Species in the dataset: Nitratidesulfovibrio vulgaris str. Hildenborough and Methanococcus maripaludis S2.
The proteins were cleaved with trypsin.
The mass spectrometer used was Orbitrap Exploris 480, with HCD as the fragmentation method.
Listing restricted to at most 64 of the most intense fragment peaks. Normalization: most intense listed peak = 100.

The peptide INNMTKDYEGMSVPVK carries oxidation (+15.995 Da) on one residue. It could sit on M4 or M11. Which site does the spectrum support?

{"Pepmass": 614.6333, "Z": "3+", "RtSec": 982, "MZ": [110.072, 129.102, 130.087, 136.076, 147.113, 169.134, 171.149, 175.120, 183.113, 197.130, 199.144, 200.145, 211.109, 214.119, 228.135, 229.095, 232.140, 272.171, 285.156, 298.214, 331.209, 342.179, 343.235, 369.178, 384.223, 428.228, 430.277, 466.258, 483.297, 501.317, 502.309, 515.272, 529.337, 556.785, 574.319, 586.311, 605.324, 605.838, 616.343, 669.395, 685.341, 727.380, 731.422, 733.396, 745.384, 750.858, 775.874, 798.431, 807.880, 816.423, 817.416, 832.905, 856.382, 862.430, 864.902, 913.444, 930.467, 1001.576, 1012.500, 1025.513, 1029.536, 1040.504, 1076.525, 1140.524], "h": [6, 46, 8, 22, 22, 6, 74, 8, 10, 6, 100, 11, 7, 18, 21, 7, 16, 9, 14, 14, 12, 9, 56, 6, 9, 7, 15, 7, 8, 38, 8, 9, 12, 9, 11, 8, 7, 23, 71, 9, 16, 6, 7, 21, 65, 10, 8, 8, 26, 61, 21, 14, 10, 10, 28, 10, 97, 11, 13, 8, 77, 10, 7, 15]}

The site is M11: INNMTKDYEGM(+15.99)SVPVK. Fits M11, not M4: y12^2 at 685.341, y7 at 733.396 and y10 at 1140.524.

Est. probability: 99%
Labelled peaks: {"y1-H2O": 129.102, "y1-NH3": 130.087, "Imm-Y": 136.076, "y1": 147.113, "b2-NH3": 211.109, "b2": 228.135, "b3": 342.179, "y3": 343.235, "y5": 529.337, "y7-CH4SO": 669.395, "y12^2": 685.341, "y7": 733.396, "y13^2": 750.858, "y14^2": 807.880, "y15-CH4SO^2": 832.905, "y15-NH3^2": 856.382, "y8": 862.430, "y15^2": 864.902, "y9": 1025.513, "y10-CH4SO": 1076.525, "y10": 1140.524}